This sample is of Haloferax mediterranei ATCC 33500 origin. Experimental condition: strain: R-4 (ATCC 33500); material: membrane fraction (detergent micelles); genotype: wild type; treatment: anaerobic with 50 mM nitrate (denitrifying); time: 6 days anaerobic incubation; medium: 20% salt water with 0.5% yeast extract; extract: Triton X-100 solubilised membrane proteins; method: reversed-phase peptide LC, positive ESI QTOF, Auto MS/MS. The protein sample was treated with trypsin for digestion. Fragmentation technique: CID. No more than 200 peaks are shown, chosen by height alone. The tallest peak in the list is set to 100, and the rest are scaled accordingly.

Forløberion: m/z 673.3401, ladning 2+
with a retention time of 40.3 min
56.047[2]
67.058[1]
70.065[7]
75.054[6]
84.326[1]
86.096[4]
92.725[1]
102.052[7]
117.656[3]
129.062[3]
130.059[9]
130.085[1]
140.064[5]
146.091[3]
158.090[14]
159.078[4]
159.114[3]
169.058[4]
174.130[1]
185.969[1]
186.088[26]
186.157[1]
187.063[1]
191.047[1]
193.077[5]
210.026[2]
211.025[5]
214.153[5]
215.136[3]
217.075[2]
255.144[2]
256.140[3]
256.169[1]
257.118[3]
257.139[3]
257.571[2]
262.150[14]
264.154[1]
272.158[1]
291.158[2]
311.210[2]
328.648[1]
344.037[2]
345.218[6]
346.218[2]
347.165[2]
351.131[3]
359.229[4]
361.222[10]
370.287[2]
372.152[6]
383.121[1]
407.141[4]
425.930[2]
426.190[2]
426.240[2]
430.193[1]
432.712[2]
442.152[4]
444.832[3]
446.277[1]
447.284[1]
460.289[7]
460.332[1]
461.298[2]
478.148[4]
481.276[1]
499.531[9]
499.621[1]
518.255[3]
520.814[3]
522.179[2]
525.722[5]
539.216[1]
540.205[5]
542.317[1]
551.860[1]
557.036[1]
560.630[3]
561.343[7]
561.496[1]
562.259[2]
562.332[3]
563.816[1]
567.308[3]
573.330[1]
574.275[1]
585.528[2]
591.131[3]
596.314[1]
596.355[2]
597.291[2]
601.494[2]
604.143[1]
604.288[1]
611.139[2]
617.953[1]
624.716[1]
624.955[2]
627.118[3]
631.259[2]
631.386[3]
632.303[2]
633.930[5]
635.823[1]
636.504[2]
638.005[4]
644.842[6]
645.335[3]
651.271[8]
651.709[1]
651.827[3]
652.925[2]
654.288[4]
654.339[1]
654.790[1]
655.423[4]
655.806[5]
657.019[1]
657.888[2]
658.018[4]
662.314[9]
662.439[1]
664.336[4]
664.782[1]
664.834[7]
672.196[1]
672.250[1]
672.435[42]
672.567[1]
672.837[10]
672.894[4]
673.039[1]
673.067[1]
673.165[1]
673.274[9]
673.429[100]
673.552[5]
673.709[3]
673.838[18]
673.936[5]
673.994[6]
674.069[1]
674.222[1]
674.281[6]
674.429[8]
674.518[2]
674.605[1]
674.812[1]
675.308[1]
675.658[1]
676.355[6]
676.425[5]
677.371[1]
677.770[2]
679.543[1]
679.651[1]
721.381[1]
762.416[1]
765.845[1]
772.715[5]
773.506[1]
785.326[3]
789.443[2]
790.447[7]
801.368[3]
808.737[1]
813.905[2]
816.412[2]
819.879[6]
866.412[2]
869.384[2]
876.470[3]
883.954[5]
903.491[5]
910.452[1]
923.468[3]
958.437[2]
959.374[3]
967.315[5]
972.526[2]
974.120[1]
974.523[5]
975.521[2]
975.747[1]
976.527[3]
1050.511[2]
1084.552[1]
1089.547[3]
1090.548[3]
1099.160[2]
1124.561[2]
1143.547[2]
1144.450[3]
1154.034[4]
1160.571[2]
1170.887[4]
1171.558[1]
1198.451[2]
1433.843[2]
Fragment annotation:
262.150,y2
361.222,y3
460.289,y4
561.343,y5
676.355,y6
789.443,y7
903.491,y8
974.523,y9
1089.547,y10
1160.571,y11
186.088,b2
372.152,b4
1171.558,b12
1143.547,y11-NH3
635.823,y12-H2O++
169.058,b2-NH3
539.216,b6-H2O
540.205,b6-NH3
158.090,a2
664.336,precursor-H2O++
664.834,precursor-NH3++
86.096,imm. L/I
975.521,y9 13C
1090.548,y10 13C
Top candidate: GQADANLDTVVSR (prob. 99%)
Molecular formula: C54H92N18O22
Calculated monoisotopic mass: 1344.6634 Da
Precursor error: +1.7 ppm
Bond coverage: 11 of 12
Source protein: Uncharacterized protein (HFX_2086, I3R6B7)
Protein positions: 677-689
Organism: Haloferax mediterranei
Observed mass: 1344.666 Da